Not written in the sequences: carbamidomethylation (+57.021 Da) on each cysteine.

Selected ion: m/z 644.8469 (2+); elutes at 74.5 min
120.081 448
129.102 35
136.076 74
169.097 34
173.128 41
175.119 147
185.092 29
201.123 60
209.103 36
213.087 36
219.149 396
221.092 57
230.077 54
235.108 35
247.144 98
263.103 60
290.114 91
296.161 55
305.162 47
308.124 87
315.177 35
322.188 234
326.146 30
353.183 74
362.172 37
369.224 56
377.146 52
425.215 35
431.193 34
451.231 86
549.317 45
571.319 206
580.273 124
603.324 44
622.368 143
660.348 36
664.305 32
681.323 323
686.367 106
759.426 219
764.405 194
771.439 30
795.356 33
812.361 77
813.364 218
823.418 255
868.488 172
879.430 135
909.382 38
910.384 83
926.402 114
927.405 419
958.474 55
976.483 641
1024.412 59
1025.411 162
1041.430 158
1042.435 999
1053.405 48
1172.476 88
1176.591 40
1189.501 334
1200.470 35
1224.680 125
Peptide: [Gln->pyro-Glu]-QALGIHGLM[Oxidation]PPR
P(correct): 0.90
Other possibilities: none close
PTMs: cyclisation to pyroglutamate on the N-terminus and oxidation on M9
Chemical formula: C57H93N17O15S
Theoretical neutral mass: 1287.6758 Da
Error: +2.7 ppm
Explained intensity: 14%
Bond coverage: 7 of 11
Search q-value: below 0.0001
Observed mass: 1287.679 Da
Order not fixed by the main ion series: Q1-L3, L8-M9
Annotated peaks:
mz,ion
175.119,y1
296.161,b3
353.183,b4
369.224,y3
603.324,b6
622.368,y6-CH4SO
660.348,b7
686.367,y6
759.426,y7-CH4SO
823.418,y7
Likely also present: VFDNMTEEFR/2 at m/z 644.29, with b2 247.144, y2 322.188, b3 362.172, y3 451.231, y4 580.273, y5 681.323, y6 812.361, y7 926.402, y8 1041.430

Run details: The study traces how sperm conjugation evolved across arthropods and uses comparative proteomics of spermatostyles (sperm conjugate structures) from true bugs to test for molecular convergence with beetles. Spermatostyles pooled from several males were prepared in two replicate samples per species, each split into four gel slices. Sample conditions: organism: Cuerna striata; material: spermatostyles (pooled from several males); extract: SDS-PAGE gel slice, in-gel tryptic digest; fraction: gel slice 2. Protein digestion was performed with trypsin. Analysis was carried out on Orbitrap Fusion Lumos.